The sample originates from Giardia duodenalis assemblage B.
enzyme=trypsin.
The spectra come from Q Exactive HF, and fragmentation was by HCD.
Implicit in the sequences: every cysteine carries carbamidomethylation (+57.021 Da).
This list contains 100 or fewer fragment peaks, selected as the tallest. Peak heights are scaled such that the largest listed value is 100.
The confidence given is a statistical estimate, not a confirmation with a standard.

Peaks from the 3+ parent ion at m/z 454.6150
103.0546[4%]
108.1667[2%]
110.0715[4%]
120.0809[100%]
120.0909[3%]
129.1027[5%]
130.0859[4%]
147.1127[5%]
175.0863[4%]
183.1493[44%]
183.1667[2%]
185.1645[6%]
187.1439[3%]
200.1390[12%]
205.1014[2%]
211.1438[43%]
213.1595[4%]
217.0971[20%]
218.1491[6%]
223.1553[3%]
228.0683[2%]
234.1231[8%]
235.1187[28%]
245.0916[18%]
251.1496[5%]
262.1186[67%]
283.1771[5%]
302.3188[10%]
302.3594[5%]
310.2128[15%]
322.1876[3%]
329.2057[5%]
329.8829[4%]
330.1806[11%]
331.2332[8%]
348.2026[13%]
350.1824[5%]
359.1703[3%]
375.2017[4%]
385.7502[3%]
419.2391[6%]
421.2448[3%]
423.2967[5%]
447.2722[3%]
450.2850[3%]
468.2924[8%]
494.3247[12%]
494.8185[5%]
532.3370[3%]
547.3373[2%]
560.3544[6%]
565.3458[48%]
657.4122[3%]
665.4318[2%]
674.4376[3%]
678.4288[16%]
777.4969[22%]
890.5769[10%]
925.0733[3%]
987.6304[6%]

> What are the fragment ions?
y1 +K = 147.1127, y2 +A = 218.1491, y3 +I = 331.2332, y4 +H = 468.2924, y5 +P = 565.3458, y5++ = 283.1771, y6 +L = 678.4288, y7 +V = 777.4969, y8 +L = 890.5769, y9 +P = 987.6304, y9++ = 494.3247, y9+++ = 329.8829, b2 +FN = 262.1186, b3 +L = 375.2017, y1-H2O = 129.1027, y1-NH3 = 130.0859, y2-H2O = 200.1390, y4-H2O = 450.2850, b2-NH3 = 245.0916, a2 = 234.1231, internal-LP-CO = 183.1493, internal-LV-CO = 185.1645, internal-LP = 211.1438, internal-LV = 213.1595, internal-HI-CO = 223.1553, internal-PH = 235.1187, internal-HI = 251.1496, internal-PLV = 310.2128, internal-HIA = 322.1876, internal-LPH = 348.2026, internal-PHIA = 419.2391, internal-LPLV = 423.2967, internal-VLPH = 447.2722, internal-PLVLPH = 657.4122, immonium H = 110.0715, immonium F = 120.0809

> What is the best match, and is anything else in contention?
FNLPLVLPHIAK (0.99)